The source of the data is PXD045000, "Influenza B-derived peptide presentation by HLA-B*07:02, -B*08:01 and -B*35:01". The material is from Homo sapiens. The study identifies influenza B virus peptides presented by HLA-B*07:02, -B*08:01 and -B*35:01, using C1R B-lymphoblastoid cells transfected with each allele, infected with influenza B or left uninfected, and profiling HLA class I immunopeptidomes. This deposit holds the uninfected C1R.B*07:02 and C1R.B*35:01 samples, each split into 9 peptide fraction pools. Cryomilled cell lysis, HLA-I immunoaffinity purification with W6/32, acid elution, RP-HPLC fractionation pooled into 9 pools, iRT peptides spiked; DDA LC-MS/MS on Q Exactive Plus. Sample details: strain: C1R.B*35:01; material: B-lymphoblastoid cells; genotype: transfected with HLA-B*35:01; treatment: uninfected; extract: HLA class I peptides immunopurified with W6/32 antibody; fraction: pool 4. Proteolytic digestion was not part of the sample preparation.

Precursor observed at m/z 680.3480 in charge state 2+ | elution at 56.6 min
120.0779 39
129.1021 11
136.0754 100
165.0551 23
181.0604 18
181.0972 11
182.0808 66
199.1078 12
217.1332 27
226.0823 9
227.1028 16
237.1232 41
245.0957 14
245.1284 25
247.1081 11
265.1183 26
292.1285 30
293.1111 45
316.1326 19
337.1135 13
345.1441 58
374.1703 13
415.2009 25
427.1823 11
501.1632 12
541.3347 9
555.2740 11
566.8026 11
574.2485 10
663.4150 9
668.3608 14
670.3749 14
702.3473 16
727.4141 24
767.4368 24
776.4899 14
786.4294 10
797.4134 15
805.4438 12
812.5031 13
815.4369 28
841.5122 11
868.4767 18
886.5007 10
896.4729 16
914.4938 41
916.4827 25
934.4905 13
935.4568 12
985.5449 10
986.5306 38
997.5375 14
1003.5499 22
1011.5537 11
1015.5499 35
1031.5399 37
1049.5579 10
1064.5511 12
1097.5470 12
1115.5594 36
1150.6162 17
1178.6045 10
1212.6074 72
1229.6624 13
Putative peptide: FPEAEKLVTYY
P(correct): 99%
Other possibilities: -
PTMs: none | Calculated mass: 1358.6758 Da | Error: +4.1 ppm | Source protein: TBC1 domain family member 8 (TBC1D8, O95759) | Residues: 153-163 | Observed mass: 1358.681 Da
What each peak is: F immonium 120.0779, Y immonium 136.0754, y1 182.0808, internal PE-CO 199.1078, a2 217.1332, internal PE 227.1028, internal TY-CO 237.1232, b2 245.1284, internal TY-H2O 247.1081, internal TY 265.1183, y2 345.1441, b3 374.1703, internal PEAE 427.1823, internal PEAEK 555.2740, b5 574.2485, internal PEAEKL 668.3608, b6 702.3473, y6 786.4294, b7-H2O 797.4134, b7 815.4369, a8 886.5007, b8-H2O 896.4729, b8 914.4938, y8 986.5306, b9-H2O 997.5375, b9 1015.5499, y9-H2O 1097.5470, y9 1115.5594, a10 1150.6162, b10 1178.6045, y10 1212.6074